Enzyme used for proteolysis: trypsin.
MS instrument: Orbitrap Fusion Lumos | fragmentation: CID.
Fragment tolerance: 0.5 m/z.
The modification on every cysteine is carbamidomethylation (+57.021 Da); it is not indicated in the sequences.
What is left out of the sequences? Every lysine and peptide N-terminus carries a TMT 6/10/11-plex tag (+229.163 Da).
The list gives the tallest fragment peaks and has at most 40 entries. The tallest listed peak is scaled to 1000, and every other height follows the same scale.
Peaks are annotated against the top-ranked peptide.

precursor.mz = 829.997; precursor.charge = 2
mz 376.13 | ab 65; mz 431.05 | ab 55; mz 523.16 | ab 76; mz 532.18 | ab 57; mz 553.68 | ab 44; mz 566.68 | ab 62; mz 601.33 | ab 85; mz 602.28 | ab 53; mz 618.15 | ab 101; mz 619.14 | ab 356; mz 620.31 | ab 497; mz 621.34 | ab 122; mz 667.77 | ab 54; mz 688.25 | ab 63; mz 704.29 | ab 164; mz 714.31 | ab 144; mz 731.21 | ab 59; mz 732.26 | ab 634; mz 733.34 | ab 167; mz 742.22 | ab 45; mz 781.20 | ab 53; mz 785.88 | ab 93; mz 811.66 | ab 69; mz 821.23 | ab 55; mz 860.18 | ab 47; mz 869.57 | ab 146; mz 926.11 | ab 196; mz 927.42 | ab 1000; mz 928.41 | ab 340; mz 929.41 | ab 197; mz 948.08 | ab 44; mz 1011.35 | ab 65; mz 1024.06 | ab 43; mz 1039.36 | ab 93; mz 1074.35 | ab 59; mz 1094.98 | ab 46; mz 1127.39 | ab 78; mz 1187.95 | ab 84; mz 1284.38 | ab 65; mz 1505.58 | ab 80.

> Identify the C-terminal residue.
It is lysine (K).

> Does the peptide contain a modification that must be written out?
No, nothing to report.

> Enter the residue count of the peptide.
Its length is 11 residues.

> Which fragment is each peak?
| m/z | ion |
|---|---|
| 376.13 | y1 |
| 431.05 | b2 |
| 523.16 | y2 |
| 532.18 | b3 |
| 619.14 | b4 |
| 620.31 | y3 |
| 621.34 | y3 iso1 |
| 704.29 | a5 |
| 714.31 | b5-18 |
| 732.26 | b5 |
| 733.34 | y4 |
| 927.42 | y6 |
| 928.41 | y6 iso1 |
| 1011.35 | a8 |
| 1039.36 | b8 |
| 1127.39 | y8 |

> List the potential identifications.
1. SNTSLPPLPFK [99%]

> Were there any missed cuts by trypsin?
Zero.

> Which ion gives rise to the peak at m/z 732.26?
The peak at m/z 732.26 belongs to b5, i.e. the first 5 residues (SNTSL), charge 1+.

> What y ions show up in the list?
y1, y2, y3, y4, y6 and y8.

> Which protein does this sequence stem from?
Proliferation marker protein Ki-67 (MKI67, P46013, Homo sapiens), residues 2987 to 2997.